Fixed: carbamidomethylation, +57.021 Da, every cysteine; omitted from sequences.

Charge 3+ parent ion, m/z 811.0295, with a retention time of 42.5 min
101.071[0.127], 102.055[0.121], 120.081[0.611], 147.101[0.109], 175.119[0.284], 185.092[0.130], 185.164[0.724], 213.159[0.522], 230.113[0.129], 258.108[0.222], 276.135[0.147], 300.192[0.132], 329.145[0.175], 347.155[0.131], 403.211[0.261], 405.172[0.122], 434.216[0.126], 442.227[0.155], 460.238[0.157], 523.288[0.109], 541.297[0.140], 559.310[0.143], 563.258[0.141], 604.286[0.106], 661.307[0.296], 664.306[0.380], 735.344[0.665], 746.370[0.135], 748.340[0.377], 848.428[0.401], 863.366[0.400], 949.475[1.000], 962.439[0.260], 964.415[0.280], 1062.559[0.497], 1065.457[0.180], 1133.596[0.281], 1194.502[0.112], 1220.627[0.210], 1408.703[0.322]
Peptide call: VPSGYLESEFQETTDSGSNPMR
Est. probability: 99%
PTMs: none
Explained intensity: 34%
Bonds covered: 11 of 21
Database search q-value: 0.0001
Observed mass: 2430.067 Da
Assigned peaks: 101.071 (imm Q); 102.055 (imm E); 120.081 (imm F); 175.119 (y1); 403.211 (y3); 405.172 (int EFQ); 604.286 (y5); 661.307 (y6); 746.370 (b7); 748.340 (y7); 863.366 (y8); 962.439 (b9); 964.415 (y9); 1065.457 (y10); 1194.502 (y11)

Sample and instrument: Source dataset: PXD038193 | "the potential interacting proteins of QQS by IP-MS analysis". The biological material was derived from Arabidopsis thaliana. Experimental condition: material: anthers; time: flower stage 12-15; genotype: QQS overexpression (35S:QQS-GFP); extract: anti-GFP immunoprecipitation. Enzyme: trypsin. How were the spectra acquired? On LTQ, using HCD.